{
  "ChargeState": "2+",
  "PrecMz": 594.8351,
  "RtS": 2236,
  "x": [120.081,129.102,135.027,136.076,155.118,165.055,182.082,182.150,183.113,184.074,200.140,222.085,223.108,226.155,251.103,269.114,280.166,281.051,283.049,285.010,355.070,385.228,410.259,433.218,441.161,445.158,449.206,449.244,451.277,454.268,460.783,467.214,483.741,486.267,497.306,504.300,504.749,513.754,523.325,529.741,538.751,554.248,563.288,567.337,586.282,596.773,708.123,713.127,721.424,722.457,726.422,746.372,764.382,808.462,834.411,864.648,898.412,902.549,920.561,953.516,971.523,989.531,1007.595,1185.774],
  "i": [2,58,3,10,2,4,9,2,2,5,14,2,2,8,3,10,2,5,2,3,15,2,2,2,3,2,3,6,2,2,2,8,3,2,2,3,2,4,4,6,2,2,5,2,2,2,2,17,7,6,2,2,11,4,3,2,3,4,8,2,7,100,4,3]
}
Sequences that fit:
- AKPKPLSPTSY (confidence 99%)
PTMs: none | Monoisotopic mass: 1187.6550 Da | Mass error: +0.5 ppm | Matched intensity: 54% | Protein: Nuclear factor of activated T-cells, cytoplasmic 1 (NFATC1, O95644) | Protein positions: 397-407 | Protein's organism: Homo sapiens | Order not shown by the fragments: A1-K2, P3-K4, P5-L6
Peak annotations:
* 989.531 = y(9)
* 200.140 = b(2)
* 764.382 = y(7)
* 269.114 = y(2)
* 136.076 = imm. Y
* 182.082 = y(1)
* 226.155 = internal KP
* 920.561 = b(9)
* 467.214 = y(4)
* 971.523 = y(9)-H2O
* 722.457 = b(7)
* 523.325 = internal PKPLS
* 902.549 = b(9)-H2O
* 1007.595 = b(10)
* 449.206 = y(4)-H2O
* 251.103 = y(2)-H2O
* 504.300 = b(10)²⁺
* 460.783 = b(9)²⁺
* 183.113 = b(2)-NH3
* 554.248 = y(5)
* 746.372 = y(7)-H2O
* 486.267 = y(9)-H2O²⁺
* 410.259 = b(8)²⁺
* 280.166 = b(3)-NH3

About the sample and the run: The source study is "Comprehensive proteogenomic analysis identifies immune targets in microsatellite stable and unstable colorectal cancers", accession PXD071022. Sample origin: Homo sapiens. The sample: material: primary tumor tissue (colon); clinical group: colorectal adenocarcinoma; extract: HLA class I peptides (W6/32 immunoprecipitation). No protease was added before measurement. Recorded on Orbitrap Ascend.